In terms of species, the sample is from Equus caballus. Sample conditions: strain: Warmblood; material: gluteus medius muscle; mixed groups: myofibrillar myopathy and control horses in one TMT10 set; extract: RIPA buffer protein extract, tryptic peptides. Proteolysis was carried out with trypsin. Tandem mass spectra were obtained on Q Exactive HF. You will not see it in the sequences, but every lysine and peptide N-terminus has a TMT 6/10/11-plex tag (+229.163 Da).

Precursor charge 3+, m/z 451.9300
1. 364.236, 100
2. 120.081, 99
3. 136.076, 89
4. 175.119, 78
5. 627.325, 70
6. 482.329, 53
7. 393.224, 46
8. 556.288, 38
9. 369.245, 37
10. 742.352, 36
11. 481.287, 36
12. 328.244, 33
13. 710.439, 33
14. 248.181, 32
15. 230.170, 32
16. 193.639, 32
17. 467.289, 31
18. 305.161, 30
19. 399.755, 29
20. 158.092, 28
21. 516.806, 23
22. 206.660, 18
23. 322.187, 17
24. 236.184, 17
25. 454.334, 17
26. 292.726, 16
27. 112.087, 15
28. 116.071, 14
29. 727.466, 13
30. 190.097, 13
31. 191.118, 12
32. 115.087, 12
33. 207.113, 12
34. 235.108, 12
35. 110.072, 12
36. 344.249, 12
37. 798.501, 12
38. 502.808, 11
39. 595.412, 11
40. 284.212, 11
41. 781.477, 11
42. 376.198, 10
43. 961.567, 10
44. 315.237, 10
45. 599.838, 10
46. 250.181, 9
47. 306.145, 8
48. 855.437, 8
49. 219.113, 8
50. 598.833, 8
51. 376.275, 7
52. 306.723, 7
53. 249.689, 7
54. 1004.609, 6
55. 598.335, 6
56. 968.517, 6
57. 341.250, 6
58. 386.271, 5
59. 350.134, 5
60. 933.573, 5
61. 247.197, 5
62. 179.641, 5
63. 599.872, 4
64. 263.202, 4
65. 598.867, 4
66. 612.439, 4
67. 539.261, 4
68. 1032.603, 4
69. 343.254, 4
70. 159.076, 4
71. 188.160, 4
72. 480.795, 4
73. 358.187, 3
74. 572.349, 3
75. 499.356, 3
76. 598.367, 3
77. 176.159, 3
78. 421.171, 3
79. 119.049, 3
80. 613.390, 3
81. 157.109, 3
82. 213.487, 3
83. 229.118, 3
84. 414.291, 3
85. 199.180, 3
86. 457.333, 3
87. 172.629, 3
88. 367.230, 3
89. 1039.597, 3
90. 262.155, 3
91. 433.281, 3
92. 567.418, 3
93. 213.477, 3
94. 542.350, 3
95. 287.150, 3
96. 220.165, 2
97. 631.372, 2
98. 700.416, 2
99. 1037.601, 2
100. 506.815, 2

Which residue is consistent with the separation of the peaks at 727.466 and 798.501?
Observed difference: 71.035. Matching residue: alanine (A). Residue mass: 71.037.

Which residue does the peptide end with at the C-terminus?
Arginine, written R.

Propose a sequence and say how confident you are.
RLIDAYAFR (firm)

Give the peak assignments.
112.087 (R-NH3 immonium); 120.081 (F immonium); 136.076 (Y immonium); 157.109 (y1-H2O); 158.092 (y1-NH3); 175.119 (y1); 191.118 (internal-AF-CO); 193.639 (b1^2); 207.113 (internal-AY-CO); 219.113 (internal-AF); 229.118 (internal-ID); 230.170 (whole tag); 235.108 (internal-AY); 250.181 (b2^2); 305.161 (y2-NH3); 306.145 (internal-AYA); 306.723 (b3^2); 322.187 (y2); 350.134 (internal-DAY); 364.236 (b4^2); 376.198 (y3-NH3); 386.271 (b1); 393.224 (y3); 399.755 (b5^2); 421.171 (internal-DAYA); 481.287 (b6^2); 482.329 (b2-NH3); 499.356 (b2); 516.806 (b7^2); 539.261 (y4-NH3); 556.288 (y4); 595.412 (b3-NH3); 612.439 (b3); 627.325 (y5); 710.439 (b4-NH3); 727.466 (b4); 742.352 (y6); 781.477 (b5-NH3); 798.501 (b5); 855.437 (y7); 933.573 (a6); 961.567 (b6); 968.517 (y8); 1004.609 (a7); 1032.603 (b7)

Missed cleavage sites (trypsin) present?
Total missed: 1 (after R1).

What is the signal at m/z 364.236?
m/z 364.236 is identified as b4^2, representing the first 4 residues (RLID), charge 2+.